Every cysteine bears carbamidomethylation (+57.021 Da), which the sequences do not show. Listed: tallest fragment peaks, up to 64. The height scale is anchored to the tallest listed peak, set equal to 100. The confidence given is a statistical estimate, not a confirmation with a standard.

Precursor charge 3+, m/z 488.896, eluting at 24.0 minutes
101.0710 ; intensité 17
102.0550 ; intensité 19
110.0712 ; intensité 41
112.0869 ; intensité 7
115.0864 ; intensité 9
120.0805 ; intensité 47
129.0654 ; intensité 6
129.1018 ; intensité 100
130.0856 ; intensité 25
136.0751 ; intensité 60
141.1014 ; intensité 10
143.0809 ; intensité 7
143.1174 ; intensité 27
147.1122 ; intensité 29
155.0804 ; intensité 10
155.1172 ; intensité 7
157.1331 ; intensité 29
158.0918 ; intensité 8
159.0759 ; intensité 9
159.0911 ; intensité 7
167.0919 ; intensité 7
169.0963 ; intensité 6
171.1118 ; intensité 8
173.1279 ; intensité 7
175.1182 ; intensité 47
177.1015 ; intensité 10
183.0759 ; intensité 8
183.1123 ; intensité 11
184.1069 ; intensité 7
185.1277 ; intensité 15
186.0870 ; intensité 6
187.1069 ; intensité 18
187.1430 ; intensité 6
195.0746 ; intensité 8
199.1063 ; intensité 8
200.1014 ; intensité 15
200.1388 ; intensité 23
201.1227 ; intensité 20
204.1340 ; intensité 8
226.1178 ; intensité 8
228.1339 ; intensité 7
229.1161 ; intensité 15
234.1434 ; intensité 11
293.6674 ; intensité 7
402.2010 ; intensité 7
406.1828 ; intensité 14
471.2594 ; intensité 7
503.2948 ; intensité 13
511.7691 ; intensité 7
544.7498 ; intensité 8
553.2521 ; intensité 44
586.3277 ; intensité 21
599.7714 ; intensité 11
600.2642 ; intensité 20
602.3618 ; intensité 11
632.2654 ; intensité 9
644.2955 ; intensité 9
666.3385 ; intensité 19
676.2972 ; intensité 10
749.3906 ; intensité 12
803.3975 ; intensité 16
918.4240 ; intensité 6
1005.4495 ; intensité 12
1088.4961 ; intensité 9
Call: IAQM(ox)SDHIFACR
Confidence: 99%
Other possibilities: nothing close
Modifications: oxidation on M4 | Calculated mass: 1463.6650 Da | Share of listed intensity explained: 36% | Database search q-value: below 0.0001 | Protein's organism: Phaeodactylum tricornutum | Stretches of unproven order: Q3-M4, A10-C11
Labelled peaks: {"175.12": "y1", "406.18": "y3", "553.25": "y4", "666.34": "y5", "803.40": "y6", "402.20": "y6^2", "918.42": "y7", "1005.45": "y8", "676.30": "y11^2", "185.13": "b2", "158.09": "y1-NH3", "1088.50": "y9-CH4SO", "632.27": "y10-NH3^2", "644.30": "y11-CH4SO^2", "157.13": "a2", "101.07": "Imm-Q", "110.07": "Imm-H", "112.09": "Imm-R-NH3", "120.08": "Imm-F"}

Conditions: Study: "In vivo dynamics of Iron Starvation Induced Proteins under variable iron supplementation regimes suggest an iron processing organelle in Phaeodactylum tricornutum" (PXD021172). The sample material stems from Phaeodactylum tricornutum. Conditions of this sample: material: cells. Protein cleavage by trypsin. Mass spectrometer used: Q Exactive Plus.